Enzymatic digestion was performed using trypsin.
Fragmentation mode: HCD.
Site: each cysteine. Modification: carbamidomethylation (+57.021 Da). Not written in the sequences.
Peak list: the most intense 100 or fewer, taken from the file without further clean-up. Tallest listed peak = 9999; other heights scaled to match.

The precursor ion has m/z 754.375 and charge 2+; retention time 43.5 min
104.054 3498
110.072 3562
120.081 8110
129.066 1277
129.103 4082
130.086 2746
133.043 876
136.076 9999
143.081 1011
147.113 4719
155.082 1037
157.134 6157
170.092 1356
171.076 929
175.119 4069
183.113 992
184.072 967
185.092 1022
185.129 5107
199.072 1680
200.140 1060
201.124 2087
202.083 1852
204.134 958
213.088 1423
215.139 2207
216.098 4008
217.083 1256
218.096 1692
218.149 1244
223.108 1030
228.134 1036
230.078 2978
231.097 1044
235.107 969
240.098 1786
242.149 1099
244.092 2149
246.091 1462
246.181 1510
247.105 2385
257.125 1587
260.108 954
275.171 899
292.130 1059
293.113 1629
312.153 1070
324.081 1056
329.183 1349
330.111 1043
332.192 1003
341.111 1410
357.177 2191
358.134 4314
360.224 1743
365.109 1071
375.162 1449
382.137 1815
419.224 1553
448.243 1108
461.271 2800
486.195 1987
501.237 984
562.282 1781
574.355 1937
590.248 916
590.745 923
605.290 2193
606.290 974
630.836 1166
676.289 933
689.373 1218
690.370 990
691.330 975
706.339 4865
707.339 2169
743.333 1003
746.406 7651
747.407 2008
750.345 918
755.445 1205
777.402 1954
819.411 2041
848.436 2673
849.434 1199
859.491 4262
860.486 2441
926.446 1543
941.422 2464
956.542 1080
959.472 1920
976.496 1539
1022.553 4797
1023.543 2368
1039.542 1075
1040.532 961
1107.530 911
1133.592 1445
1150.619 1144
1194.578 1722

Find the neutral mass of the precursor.
The expression (m/z − 1.00728) × 2 evaluates to 1506.735 Da.

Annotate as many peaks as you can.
{"129.103": "y1-H2O", "130.086": "y1-NH3", "136.076": "Imm-Y", "147.113": "y1", "202.083": "a2", "230.078": "b2", "246.181": "y2", "329.183": "internal LTN", "341.111": "b3-NH3", "358.134": "b3", "360.224": "y3", "461.271": "y4", "486.195": "b4", "574.355": "y5", "630.836": "y11-H2O(2+)", "746.406": "y7", "747.407": "y7 13C", "859.491": "y8", "1022.553": "y9", "1133.592": "y10-NH3", "1150.619": "y10"}

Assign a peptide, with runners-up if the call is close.
NDQQYLGDLTNVK, probability 0.99

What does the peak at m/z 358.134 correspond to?
The m/z 358.134 peak is b3, meaning the first 3 residues (NDQ), charge 1+.

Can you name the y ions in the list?
y1, y2, y3, y4, y5, y7, y8, y9 and y10.

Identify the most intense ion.
The ion at m/z 136.076 is Imm-Y, corresponding to the immonium ion of tyrosine.

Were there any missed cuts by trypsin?
No missed cleavages.